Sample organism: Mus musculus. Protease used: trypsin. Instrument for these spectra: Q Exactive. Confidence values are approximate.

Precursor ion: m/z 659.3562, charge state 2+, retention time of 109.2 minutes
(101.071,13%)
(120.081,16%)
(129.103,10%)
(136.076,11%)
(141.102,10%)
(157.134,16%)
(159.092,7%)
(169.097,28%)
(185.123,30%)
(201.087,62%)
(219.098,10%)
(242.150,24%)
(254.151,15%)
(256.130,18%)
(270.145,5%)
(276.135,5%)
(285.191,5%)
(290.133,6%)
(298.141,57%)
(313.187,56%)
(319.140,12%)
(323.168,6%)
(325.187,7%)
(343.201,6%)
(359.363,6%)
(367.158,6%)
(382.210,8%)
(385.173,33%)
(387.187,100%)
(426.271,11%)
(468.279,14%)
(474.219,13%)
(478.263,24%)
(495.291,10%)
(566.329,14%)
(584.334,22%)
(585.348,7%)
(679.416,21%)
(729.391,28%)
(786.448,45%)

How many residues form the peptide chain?
The peptide has 13 residues.

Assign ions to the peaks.
219.098 -> y_2 +EA | 290.133 -> y_3 +A | 387.187 -> y_4 +P | 474.219 -> y_5 +S | 313.187 -> b_3 +ALQ | 426.271 -> b_4 +L | 584.334 -> b_6 +GT | 201.087 -> y_2-18 | 566.329 -> b_6-18 | 679.416 -> b_7-18 | 157.134 -> a_2 | 285.191 -> a_3 | 141.102 -> int. PA-28 | 169.097 -> int. PA | 242.150 -> int. LQ | 256.130 -> int. SPA | 298.141 -> int. PAE | 385.173 -> int. SPAE | 101.071 -> imm(Q) | 120.081 -> imm(F)

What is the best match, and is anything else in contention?
1) ALQLGTLFSPAEA | confident